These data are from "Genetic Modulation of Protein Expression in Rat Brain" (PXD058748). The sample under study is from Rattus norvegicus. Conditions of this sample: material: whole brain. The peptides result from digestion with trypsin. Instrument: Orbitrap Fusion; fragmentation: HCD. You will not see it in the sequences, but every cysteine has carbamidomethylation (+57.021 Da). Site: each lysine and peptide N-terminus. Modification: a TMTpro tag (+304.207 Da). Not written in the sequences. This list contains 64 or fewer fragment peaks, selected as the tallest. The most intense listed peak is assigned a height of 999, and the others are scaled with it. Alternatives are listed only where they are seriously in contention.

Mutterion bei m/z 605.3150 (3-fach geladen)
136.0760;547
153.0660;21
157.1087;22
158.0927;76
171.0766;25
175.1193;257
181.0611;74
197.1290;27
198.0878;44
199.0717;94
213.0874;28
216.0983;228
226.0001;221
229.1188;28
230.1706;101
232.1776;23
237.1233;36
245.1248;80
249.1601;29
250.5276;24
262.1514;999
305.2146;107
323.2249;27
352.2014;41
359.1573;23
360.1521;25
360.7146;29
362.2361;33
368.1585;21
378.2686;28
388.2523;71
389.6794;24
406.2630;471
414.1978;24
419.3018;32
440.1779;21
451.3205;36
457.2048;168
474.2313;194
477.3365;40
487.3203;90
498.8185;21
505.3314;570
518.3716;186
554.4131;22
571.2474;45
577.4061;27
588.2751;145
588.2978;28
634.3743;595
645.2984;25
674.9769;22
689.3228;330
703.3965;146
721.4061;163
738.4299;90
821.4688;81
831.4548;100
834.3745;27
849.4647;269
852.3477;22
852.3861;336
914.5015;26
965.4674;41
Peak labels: 175.1193: y1, 262.1514: y2, 474.2313: y4, 588.2751: y5, 689.3228: y6, 852.3861: y7, 965.4674: y8, 406.2630: b1, 505.3314: b2, 634.3743: b3, 721.4061: b4, 849.4647: b5, 157.1087: y1-H2O, 158.0927: y1-NH3, 245.1248: y2-NH3, 360.1521: y3-NH3, 457.2048: y4-NH3, 571.2474: y5-NH3, 834.3745: y7-H2O, 487.3203: b2-H2O, 703.3965: b4-H2O, 831.4548: b5-H2O, 378.2686: a1, 477.3365: a2, 821.4688: a5, 198.0878: int SQ-H2O, 213.0874: int PD, 216.0983: int SQ, 229.1188: int VE, 136.0760: imm(Y), 305.2146: cleaved tag
Putative peptide: TVESQLYTNPDSR, secure, 99%
Monoisotopic mass: 1812.9178 Da | Precursor error: +2.9 ppm | Matched intensity: 80% | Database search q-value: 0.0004 | Residues whose order the peaks leave open: P10-D11